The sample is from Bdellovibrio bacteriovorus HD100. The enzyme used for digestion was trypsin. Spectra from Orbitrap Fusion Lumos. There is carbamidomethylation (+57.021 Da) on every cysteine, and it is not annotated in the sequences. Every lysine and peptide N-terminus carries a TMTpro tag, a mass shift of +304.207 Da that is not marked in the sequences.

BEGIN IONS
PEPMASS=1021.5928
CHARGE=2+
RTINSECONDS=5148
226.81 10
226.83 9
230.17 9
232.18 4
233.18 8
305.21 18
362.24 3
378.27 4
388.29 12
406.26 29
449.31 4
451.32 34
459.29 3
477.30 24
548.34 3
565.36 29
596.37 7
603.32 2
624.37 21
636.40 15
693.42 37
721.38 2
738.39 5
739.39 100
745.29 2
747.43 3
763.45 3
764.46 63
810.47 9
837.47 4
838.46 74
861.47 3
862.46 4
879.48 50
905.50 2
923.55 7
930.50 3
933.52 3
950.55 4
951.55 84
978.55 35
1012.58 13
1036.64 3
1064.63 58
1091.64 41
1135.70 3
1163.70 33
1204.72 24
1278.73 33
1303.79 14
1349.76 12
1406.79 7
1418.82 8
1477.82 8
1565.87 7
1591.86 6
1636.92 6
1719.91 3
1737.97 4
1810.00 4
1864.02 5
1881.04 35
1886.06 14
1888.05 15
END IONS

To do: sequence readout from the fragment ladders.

The 2+ precursor ion, m/z 1021.5928, has neutral mass 2041.171 Da.

y ladder, read from the C-terminal end, beginning with water plus a proton (19.018):
y1 451.32: +432.30 = K(+304.21)
y2 565.36: +114.04 = N
y3 636.40: +71.04 = A
y4 693.42: +57.02 = G
y5 764.46: +71.04 = A
y6 879.48: +115.02 = D
y7 978.55: +99.07 = V
y8 1091.64: +113.09 = L/I
y9 1204.72: +113.08 = L/I
y10 1303.79: +99.07 = V
y11 1418.82: +115.03 = D
y12 1565.87: +147.05 = F
y13 1636.92: +71.05 = A
The whole peptide (MH+) lies 405.26 above the last y ion, matching T with the terminal +304.21

Reading the b ions from the N-terminus, with a proton (1.007) as the start:
b1 406.26: +405.25 = T with the terminal +304.21
b2 477.30: +71.04 = A
b3 624.37: +147.07 = F
b4 739.39: +115.02 = D
b5 838.46: +99.07 = V
b6 951.55: +113.09 = L/I
b7 1064.63: +113.08 = L/I
b8 1163.70: +99.07 = V
b9 1278.73: +115.03 = D
b10 1349.76: +71.03 = A
b11 1406.79: +57.03 = G
b12 1477.82: +71.03 = A
b13 1591.86: +114.04 = N
Spacing between the final b ion and MH+ minus water: 432.31 = K(+304.21)

The matched peptide reads TAFDVILVDAGANK and has a calculated mass of 2041.170 Da. Caveat: nothing in these steps tells L from I.

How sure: 99%
Ion assignments:
- whole tag, 305.21
- a1, 378.27
- b1, 406.26
- a2, 449.31
- y1, 451.32
- b2-H2O, 459.29
- b2, 477.30
- y2-NH3, 548.34
- y2, 565.36
- a3, 596.37
- b3, 624.37
- y3, 636.40
- y4, 693.42
- b4-H2O, 721.38
- b4, 739.39
- y5-NH3, 747.43
- y5, 764.46
- a5, 810.47
- b5, 838.46
- y6-H2O, 861.47
- y6-NH3, 862.46
- y6, 879.48
- a6, 923.55
- b6, 951.55
- y7, 978.55
- parent-H2O++, 1012.58
- a7, 1036.64
- b7, 1064.63
- y8, 1091.64
- a8, 1135.70
- b8, 1163.70
- y9, 1204.72
- b9, 1278.73
- y10, 1303.79
- b10, 1349.76
- b11, 1406.79
- y11, 1418.82
- b12, 1477.82
- y12, 1565.87
- b13, 1591.86
- y13, 1636.92